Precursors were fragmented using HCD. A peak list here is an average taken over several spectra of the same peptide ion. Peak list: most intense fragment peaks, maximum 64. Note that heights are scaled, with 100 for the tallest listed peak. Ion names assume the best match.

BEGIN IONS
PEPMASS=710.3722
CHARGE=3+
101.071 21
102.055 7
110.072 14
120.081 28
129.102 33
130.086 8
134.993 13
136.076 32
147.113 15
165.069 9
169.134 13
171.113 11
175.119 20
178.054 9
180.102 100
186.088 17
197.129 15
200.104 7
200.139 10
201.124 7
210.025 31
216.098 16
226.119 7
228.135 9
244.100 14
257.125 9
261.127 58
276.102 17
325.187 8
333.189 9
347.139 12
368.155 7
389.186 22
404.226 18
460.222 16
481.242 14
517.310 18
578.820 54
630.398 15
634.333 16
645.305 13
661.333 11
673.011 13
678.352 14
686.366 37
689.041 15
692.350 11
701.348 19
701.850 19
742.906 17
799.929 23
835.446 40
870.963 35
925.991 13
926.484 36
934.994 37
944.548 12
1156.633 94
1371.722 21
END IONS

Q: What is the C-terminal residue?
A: It is arginine (R).

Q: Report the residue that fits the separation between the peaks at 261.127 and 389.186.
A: The residue matching the gap of 128.059 is glutamine (Q), residue mass 128.059.

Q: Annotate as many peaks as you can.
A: Imm-Q at 101.071, y1 at 175.119, AN internal at 186.088, b2-CH4SO at 197.129, QA internal at 200.104, NI-CO internal at 200.139, IS internal at 201.124, SQ internal at 216.098, QP internal at 226.119, NI internal at 228.135, AAN internal at 257.125, b2 at 261.127, M(+15.99)Q internal at 276.102, b3-CH4SO at 325.187, y3 at 333.189, M(+15.99)QA internal at 347.139, b3 at 389.186, y4 at 404.226, b4 at 460.222, y5 at 517.310, y11(2+) at 578.820, y6 at 630.398, y12-NH3(2+) at 634.333, b6 at 645.305, y13(2+) at 686.366, prec-CH4SO(3+) at 689.041, y14(2+) at 742.906, y15(2+) at 799.929, y16(2+) at 835.446, y17(2+) at 870.963, y18-NH3(2+) at 926.484, y18(2+) at 934.994, y9 at 944.548, y11 at 1156.633, y13 at 1371.722

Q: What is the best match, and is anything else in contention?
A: IM(+15.99)QAANISQPDADKLLAASR (99%)

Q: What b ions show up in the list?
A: b2, b3, b4 and b6.